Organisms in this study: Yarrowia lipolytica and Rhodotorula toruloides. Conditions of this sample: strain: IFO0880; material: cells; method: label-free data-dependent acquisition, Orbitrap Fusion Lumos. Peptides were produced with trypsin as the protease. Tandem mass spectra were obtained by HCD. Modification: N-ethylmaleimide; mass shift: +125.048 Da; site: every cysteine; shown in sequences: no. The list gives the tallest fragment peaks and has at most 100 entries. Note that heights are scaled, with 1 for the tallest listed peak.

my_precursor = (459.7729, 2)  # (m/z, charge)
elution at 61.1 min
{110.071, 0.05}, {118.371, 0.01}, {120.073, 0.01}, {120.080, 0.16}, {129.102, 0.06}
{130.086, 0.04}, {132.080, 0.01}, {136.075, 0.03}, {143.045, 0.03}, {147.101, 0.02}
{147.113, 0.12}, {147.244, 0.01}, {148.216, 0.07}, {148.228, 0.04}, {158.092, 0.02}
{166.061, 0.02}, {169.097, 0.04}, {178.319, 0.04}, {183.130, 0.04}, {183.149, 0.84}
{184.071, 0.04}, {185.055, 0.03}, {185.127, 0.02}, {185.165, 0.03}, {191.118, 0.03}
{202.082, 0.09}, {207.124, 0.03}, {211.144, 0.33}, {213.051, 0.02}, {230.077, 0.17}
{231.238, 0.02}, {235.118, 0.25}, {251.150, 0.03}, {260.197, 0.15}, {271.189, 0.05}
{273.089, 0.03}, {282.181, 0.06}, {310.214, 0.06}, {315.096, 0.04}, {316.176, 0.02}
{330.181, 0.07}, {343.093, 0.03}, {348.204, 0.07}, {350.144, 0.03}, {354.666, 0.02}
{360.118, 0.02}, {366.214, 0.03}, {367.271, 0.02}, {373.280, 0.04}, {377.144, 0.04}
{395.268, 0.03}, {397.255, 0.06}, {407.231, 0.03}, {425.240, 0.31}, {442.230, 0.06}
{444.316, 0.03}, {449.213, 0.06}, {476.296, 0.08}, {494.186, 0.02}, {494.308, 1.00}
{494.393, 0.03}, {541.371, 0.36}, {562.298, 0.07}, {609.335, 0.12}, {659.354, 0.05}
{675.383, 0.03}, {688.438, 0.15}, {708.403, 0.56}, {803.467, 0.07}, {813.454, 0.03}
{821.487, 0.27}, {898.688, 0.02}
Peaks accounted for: [(110.071, "imm. H"), (129.102, "y1-H2O+"), (130.086, "y1-NH3+"), (147.113, "y1+"), (183.149, "a2+"), (207.124, "int. PH-CO"), (211.144, "b2+"), (235.118, "int. PH"), (251.150, "int. HL"), (260.197, "y2+"), (310.214, "b3+"), (330.181, "b6++"), (348.204, "int. PHL"), (350.144, "int. DPH"), (397.255, "y3+"), (407.231, "b4-H2O+"), (425.240, "b4+"), (449.213, "int. VDPH"), (476.296, "y4-H2O+"), (494.308, "y4+"), (609.335, "y5+"), (659.354, "b6+"), (708.403, "y6+"), (821.487, "y7+")]
Interpretation: PIVDPHLK
Estimated confidence: 0.99
Modifications: none
Share of listed intensity explained: 67%
Bond coverage: 7 of 7
Neutral mass: 917.531 Da